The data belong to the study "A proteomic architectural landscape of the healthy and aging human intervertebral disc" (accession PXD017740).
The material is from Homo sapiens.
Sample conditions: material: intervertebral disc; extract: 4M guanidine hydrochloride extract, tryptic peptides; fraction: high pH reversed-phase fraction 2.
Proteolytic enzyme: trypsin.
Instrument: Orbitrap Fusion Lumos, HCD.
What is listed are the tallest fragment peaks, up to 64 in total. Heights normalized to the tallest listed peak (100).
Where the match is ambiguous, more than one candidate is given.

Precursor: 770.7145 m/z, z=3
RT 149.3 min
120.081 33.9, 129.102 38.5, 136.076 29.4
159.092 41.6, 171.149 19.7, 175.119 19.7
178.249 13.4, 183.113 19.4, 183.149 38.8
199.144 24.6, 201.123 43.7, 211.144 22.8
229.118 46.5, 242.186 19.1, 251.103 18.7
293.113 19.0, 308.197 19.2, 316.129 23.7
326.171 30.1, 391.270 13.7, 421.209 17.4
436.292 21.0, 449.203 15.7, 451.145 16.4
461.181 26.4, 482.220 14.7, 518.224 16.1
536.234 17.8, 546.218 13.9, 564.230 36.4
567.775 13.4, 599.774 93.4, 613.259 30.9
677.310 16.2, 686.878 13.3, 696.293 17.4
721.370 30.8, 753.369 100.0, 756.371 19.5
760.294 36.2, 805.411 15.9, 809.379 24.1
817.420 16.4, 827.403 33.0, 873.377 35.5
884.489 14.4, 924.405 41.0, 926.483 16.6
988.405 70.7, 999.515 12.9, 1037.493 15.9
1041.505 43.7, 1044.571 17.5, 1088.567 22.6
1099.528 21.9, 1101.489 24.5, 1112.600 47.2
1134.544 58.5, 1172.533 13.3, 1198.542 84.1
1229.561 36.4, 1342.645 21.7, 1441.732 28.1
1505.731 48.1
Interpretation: LDGN(+0.98)YLKPPIPLDLM(+15.99)MC(+57.02)FR
How sure: fairly confident, 90%
Runners-up: LDGN(+0.98)YLKPPIPLDLMM(+15.99)C(+57.02)FR (doubtful, 5%)
Theoretical neutral mass: 2309.1258 Da
Mass error: -1.8 ppm
Intensity explained: 70%
Bonds covered: 13 of 18
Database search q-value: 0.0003
Protein's organism: Homo sapiens
Measured neutral mass: 2309.122 Da
Residues whose order the peaks leave open: L1-D2, G3-Y5, C17-F18
Labelled peaks for the first candidate:
Imm-F 120.081
Imm-Y 136.076
y1 175.119
internal PI-28 183.149
a2 201.123
internal PI 211.144
b2 229.118
internal LK 242.186
internal PPI 308.197
internal PLD 326.171
internal LKPP 436.292
internal GN(+0.98)YL 449.203
internal DGN(+0.98)Y 451.145
y3 482.220
a5 536.234
b5-18 546.218
b5 564.230
y9-64(2+) 567.775
y9(2+) 599.774
y4 613.259
b6 677.310
y5-64 696.293
y12-64(2+) 721.370
y12(2+) 753.369
y5 760.294
b7 805.411
y6-64 809.379
y13(2+) 817.420
y6 873.377
y7-64 924.405
y7 988.405
b9 999.515
y8-64 1037.493
y8 1101.489
b10 1112.600
y9-64 1134.544
y9 1198.542
y12-64 1441.732
y12 1505.731